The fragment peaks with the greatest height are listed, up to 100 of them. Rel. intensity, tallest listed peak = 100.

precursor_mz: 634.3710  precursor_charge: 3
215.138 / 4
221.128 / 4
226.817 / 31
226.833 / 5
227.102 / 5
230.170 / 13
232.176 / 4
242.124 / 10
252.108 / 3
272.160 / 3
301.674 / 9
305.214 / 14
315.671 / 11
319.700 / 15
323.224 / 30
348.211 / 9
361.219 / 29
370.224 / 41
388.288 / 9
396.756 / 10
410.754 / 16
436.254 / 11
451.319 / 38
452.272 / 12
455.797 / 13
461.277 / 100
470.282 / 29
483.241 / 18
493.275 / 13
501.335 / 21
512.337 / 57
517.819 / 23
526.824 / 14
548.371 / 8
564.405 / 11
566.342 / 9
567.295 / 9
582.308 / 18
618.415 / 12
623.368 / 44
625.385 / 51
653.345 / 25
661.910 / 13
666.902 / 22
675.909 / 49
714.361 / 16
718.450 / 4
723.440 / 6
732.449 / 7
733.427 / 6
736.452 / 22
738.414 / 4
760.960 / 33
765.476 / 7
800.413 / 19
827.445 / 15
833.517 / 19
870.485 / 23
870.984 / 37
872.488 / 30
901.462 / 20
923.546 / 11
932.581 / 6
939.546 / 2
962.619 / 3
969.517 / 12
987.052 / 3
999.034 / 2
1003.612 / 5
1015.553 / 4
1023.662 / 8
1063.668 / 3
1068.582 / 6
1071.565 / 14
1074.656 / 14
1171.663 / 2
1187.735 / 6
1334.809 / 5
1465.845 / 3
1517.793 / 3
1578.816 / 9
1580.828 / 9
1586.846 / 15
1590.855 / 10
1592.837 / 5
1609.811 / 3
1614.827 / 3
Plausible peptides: {"(+304.21)-MMFLAAVPEK(+304.21)R": "fairly high, 90%"}
Calculated monoisotopic mass: 1900.0924 Da
Error: -0.6 ppm
Intensity explained: 11%
Bond coverage: 7 of 10
Organism: Bdellovibrio bacteriovorus
Neutral mass: 1900.091 Da
Peaks accounted for:
- 305.214: tag ion
- 436.254: b1+
- 567.295: b2+
- 714.361: b3+
- 718.450: y3-H2O+
- 733.427: y10++
- 827.445: b4+
- 833.517: y4+
- 932.581: y5+
- 969.517: b6+
- 1003.612: y6+
- 1068.582: b7+
- 1074.656: y7+
- 1187.735: y8+
- 1334.809: y9+
- 1465.845: y10+

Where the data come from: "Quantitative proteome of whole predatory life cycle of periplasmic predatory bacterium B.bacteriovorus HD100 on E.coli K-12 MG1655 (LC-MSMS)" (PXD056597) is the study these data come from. Source organism: Bdellovibrio bacteriovorus HD100. Protease for the digest: trypsin. What were the spectra measured on? Orbitrap Fusion Lumos.